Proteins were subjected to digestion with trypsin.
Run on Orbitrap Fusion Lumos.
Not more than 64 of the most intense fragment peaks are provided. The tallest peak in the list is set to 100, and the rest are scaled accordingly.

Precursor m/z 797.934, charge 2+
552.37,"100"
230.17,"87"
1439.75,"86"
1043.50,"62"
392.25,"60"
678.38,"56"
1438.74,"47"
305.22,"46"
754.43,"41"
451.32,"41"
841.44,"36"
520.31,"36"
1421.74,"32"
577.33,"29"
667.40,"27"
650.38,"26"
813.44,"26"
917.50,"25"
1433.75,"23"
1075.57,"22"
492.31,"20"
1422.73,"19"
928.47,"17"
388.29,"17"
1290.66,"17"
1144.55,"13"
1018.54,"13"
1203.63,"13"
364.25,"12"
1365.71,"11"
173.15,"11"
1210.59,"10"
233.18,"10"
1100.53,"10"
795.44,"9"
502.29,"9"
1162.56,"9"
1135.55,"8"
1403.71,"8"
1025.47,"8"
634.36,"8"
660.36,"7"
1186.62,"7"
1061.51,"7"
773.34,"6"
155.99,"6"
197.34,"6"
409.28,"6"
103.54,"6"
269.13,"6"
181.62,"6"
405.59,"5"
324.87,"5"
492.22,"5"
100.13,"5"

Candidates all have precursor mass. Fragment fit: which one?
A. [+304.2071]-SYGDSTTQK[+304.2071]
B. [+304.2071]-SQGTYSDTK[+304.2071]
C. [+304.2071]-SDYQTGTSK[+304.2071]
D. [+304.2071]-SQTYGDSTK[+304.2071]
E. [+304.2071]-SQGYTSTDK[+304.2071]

It's B: [+304.2071]-SQGTYSDTK[+304.2071].

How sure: near certain
Matched peaks: cleaved tag at 305.22, a1 at 364.25, b1 at 392.25, y1 at 451.32, a2 at 492.31, b2-H2O at 502.29, b2 at 520.31, y2 at 552.37, b3 at 577.33, a4 at 650.38, b4-H2O at 660.36, y3 at 667.40, b4 at 678.38, y4 at 754.43, b5 at 841.44, y5 at 917.50, b6 at 928.47, y6 at 1018.54, b7 at 1043.50, y7 at 1075.57, b8 at 1144.55, y8 at 1203.63